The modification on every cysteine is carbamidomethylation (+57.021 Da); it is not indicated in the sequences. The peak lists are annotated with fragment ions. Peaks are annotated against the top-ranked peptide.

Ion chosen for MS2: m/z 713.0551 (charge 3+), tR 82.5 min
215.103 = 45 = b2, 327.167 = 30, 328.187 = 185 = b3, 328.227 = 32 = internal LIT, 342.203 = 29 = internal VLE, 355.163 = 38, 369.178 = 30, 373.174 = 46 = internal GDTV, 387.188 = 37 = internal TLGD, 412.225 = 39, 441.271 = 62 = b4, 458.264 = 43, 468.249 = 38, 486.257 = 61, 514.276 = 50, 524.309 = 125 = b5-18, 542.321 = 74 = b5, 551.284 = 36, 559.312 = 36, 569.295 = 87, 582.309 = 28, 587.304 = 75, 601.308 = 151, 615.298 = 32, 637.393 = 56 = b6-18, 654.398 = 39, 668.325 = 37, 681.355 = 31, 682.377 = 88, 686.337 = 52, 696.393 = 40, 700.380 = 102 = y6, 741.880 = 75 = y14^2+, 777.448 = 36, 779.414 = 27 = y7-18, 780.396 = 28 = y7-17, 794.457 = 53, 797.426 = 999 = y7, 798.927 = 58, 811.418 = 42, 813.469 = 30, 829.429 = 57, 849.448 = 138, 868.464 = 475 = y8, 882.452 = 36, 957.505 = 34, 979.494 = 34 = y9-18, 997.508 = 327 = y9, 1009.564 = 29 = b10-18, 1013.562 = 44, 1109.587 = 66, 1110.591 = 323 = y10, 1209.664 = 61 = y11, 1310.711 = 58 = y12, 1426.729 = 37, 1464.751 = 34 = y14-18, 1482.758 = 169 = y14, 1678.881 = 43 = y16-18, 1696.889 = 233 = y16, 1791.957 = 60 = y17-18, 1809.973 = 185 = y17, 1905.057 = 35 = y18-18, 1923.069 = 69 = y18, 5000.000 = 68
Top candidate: DVLITLGDTVLEAPTSVHTR, 0.99
Modifications: none
Chemical formula: C93H157N25O32
Calculated mass: 2136.1426 Da
Mass error: +0.4 ppm
Measured neutral mass: 2136.143 Da

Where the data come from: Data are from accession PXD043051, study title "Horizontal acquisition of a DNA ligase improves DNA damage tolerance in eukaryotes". Sample species: Adineta vaga. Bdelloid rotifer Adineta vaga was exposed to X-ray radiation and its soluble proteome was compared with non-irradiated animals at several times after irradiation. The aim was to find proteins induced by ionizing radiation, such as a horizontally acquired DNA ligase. Experimental condition: material: whole animal soluble protein extract. The proteins were cleaved with trypsin. For these measurements the instrument was timsTOF Pro.